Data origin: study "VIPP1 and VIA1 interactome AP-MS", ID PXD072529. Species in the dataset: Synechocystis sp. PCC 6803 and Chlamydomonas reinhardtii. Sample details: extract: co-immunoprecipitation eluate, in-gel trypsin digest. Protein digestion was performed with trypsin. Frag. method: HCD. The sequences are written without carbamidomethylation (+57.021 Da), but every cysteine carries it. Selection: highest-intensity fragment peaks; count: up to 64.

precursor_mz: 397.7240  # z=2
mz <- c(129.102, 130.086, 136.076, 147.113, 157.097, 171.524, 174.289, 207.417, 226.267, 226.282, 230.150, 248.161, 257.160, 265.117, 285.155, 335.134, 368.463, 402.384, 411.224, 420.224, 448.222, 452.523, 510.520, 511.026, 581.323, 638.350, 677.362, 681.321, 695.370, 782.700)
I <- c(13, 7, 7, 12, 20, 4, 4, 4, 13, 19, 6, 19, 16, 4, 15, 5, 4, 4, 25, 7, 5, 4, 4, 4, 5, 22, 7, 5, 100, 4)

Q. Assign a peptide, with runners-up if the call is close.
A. VGGGIYTK (prob. 99%)

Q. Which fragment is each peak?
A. a2 (129.10), y1-17 (130.09), immonium Y (136.08), y1 (147.11), b2 (157.10), y2-18 (230.15), y2 (248.16), internal-YT (265.12), internal-GGGI (285.16), y3 (411.22), y5 (581.32), y6 (638.35), y7-18 (677.36), y7 (695.37)

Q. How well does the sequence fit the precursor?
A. Theoretical m/z 397.7240; mass error +0.1 ppm.